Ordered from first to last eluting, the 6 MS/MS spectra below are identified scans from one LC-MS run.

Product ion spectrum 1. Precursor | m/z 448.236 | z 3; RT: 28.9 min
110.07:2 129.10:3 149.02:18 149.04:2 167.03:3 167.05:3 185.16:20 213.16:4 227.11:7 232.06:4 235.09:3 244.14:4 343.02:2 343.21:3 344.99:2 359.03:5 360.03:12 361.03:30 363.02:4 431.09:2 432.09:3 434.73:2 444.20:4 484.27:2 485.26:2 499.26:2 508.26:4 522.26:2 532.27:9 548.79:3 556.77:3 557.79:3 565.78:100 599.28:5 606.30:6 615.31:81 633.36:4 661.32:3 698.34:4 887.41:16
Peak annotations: 532.27 = y4, 661.32 = y5 +E, 887.41 = y7 +PE, 444.20 = y7^2, 522.26 = y8^2 +R, 565.78 = y9^2 +S, 615.31 = y10^2 +V, 213.16 = b2 +IV, 556.77 = y9-H2O^2, 606.30 = y10-H2O^2, 185.16 = a2, 244.14 = internal-SR, 343.21 = internal-VSR
Best hit: IVSRPEELRED
Match probability: 99%

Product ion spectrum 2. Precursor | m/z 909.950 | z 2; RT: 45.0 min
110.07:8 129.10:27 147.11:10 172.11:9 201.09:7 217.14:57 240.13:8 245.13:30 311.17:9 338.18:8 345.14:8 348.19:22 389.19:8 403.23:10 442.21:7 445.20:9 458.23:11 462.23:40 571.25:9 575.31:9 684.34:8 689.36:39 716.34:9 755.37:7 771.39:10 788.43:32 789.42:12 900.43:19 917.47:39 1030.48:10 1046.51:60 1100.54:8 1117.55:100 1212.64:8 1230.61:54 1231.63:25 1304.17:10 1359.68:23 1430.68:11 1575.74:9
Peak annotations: 147.11 = y1 +K, 348.19 = y4 +GSG, 462.23 = y5 +N, 575.31 = y6 +L, 689.36 = y7 +N, 788.43 = y8 +V, 917.47 = y9 +E, 1046.51 = y10 +E, 1117.55 = y11 +A, 1230.61 = y12 +L, 1359.68 = y13 +E, 245.13 = b2 +ML, 389.19 = b4 +GS, 129.10 = y1-H2O, 445.20 = y5-NH3, 771.39 = y8-NH3, 900.43 = y9-NH3, 1100.54 = y11-NH3, 1212.64 = y12-H2O, 442.21 = b5-H2O, 571.25 = b6-H2O, 684.34 = b7-H2O, 755.37 = b8-H2O, 217.14 = a2, 201.09 = internal-AE, 345.14 = internal-GSAE
Best hit: MLGSAELAEEVNLNGSGK
Match probability: 99%

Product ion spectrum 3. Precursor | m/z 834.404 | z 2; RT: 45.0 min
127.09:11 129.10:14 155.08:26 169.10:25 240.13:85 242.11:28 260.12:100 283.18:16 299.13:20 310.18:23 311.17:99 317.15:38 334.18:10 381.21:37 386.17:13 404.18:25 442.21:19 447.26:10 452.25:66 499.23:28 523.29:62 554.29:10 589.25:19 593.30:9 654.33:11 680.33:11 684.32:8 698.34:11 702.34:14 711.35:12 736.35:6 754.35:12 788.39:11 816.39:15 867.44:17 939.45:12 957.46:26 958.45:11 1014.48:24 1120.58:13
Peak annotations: 260.12 = y3 +PGS, 317.15 = y4 +G, 404.18 = y5 +S, 589.25 = y7 +GQ, 702.34 = y8 +L, 957.46 = y11 +PSA, 1014.48 = y12 +G, 310.18 = b3 +[Acetyl]-AVP, 381.21 = b4 +A, 452.25 = b5 +A, 523.29 = b6 +A, 654.33 = b7 +M, 711.35 = b8 +G, 242.11 = y3-H2O, 299.13 = y4-H2O, 386.17 = y5-H2O, 939.45 = y11-H2O, 127.09 = internal-GP-CO, 155.08 = internal-GP, 169.10 = internal-PA, 240.13 = internal-PAA, 311.17 = internal-PAAA, 442.21 = internal-PAAAM, 499.23 = internal-PAAAMG, 554.29 = internal-PSALGQ
Best hit: [Acetyl]-AVPAAAMGPSALGQSGPGS
Match probability: 99%

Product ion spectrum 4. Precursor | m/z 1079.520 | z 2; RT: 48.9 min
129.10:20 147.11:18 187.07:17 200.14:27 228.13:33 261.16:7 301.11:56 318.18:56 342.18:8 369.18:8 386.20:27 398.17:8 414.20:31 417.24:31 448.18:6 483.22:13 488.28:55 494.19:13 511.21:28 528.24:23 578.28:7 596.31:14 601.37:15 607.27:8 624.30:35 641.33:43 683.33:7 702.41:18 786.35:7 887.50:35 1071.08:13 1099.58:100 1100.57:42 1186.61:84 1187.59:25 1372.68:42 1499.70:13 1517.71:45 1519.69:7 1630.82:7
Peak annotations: 147.11 = y1 +K, 261.16 = y2 +N, 318.18 = y3 +G, 417.24 = y4 +V, 488.28 = y5 +A, 601.37 = y6 +I, 702.41 = y7 +T, 887.50 = y9 +GQ, 1099.58 = y11 +PD, 1186.61 = y12 +S, 1372.68 = y13 +W, 786.35 = b6, 129.10 = y1-H2O, 200.14 = internal-NI-CO, 228.13 = internal-NI, 301.11 = internal-DGQ, 342.18 = internal-NIN, 398.17 = internal-PDGQ
Best hit: [Acetyl]-ENINIC[Carbamidomethyl]WSPDGQTIAVGNK
Match probability: 90%

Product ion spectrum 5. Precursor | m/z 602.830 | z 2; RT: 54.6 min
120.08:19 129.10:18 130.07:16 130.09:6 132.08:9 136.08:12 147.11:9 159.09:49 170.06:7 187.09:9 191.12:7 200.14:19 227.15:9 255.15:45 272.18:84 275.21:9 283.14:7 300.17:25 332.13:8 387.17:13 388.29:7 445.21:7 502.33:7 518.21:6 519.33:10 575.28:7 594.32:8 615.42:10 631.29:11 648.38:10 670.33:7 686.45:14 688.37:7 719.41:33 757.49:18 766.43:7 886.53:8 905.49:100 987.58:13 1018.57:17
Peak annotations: 147.11 = y1 +K, 275.21 = y2 +K, 388.29 = y3 +L, 519.33 = y4 +M, 719.41 = y6 +AE, 905.49 = y7 +W, 1018.57 = y8 +L, 300.17 = b2 +WL, 129.10 = y1-H2O, 130.09 = y1-NH3, 272.18 = a2, 594.32 = precursor-NH3^2, 332.13 = internal-AEM, 387.17 = internal-WAE, 445.21 = internal-AEML, 518.21 = internal-WAEM, 159.09 = immonium W
Best hit: WLWAEMLKK
Match probability: 99%

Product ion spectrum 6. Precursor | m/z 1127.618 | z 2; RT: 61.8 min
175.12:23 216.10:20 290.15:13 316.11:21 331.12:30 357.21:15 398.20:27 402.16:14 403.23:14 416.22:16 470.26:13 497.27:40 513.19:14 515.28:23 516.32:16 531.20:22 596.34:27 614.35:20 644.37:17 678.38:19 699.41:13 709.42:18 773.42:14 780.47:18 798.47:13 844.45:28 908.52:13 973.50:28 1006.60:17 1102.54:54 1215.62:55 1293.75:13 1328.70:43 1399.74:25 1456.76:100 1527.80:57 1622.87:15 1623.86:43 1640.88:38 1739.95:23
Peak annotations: 175.12 = y1 +R, 290.15 = y2 +D, 403.23 = y3 +L, 516.32 = y4 +L, 644.37 = y5 +Q, 773.42 = y6 +E, 844.45 = y7 +A, 973.50 = y8 +E, 1102.54 = y9 +E, 1215.62 = y10 +L, 1328.70 = y11 +L, 1399.74 = y12 +A, 1456.76 = y13 +G, 1527.80 = y14 +A, 1640.88 = y15 +L, 1739.95 = y16 +V, 416.22 = b5, 515.28 = b6 +V, 614.35 = b7 +V, 798.47 = b9 +LA, 1622.87 = y15-H2O, 1623.86 = y15-NH3, 398.20 = b5-H2O, 497.27 = b6-H2O, 596.34 = b7-H2O, 709.42 = b8-H2O, 780.47 = b9-H2O, 908.52 = b11-H2O, 357.21 = internal-TGVV
Best hit: GTTGVVVLAGALLEEAEQLLDR
Match probability: 99%

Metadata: The sample was prepared from Homo sapiens. Peptides were fragmented with HCD.